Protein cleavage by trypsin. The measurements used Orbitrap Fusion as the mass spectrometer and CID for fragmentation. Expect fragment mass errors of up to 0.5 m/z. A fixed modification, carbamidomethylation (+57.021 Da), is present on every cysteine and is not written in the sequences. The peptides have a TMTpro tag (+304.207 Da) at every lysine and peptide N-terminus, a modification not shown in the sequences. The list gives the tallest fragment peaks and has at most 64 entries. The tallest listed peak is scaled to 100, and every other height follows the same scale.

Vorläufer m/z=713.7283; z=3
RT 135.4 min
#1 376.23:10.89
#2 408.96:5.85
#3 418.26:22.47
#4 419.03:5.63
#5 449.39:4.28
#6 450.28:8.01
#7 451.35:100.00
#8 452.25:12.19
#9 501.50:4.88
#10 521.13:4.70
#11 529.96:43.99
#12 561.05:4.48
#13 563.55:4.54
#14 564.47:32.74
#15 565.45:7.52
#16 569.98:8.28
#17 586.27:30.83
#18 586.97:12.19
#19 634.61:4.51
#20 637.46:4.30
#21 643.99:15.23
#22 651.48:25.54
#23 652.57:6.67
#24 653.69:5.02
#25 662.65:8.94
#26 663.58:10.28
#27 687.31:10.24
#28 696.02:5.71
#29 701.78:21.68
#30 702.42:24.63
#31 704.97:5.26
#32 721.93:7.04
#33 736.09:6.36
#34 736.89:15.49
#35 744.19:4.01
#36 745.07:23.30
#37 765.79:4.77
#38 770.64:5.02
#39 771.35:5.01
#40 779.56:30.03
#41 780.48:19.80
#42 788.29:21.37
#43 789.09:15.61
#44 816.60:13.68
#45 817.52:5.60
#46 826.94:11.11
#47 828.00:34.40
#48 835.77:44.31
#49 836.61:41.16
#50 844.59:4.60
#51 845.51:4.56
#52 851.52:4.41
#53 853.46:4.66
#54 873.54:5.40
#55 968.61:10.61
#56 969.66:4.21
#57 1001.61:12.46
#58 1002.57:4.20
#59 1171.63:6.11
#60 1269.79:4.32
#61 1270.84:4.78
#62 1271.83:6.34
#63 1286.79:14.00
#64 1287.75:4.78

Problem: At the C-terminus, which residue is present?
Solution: It is lysine (K).

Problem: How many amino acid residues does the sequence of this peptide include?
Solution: The peptide is 14 residues long.

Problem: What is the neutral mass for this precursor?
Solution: The calculation (m/z − 1.00728) × 3 returns 2138.163 Da.

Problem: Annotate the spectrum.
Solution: y1 (451.35), b8++ (529.96), y2 (564.47), b9++ (586.27), b12-H2O++ (779.56), y3 (651.48), b11++ (745.07), b12++ (788.29), b10++ (643.99), b10 (1286.79), b5 (816.60), b7 (1001.61), y1 iso1 (452.25), b1 (376.23), y5 (968.61), b4 (687.31), y9++ (662.65), y7++ (569.98), y2 iso1 (565.45), y3 iso1 (652.57), b11-H2O++ (736.09), b9 (1171.63), b5 iso1 (817.52), b6 (873.54), b7++ (501.50), b10 iso1 (1287.75), y4 (853.46), y5 iso1 (969.66), b7 iso1 (1002.57)

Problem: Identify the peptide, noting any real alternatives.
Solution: APDVEGQGLDW[Oxidation]SLK
Probability correct: 0.90

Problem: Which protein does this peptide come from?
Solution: Neuroblast differentiation-associated protein AHNAK (AHNAK, Q09666), residues 1112 to 1125.

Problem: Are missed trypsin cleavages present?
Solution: Zero.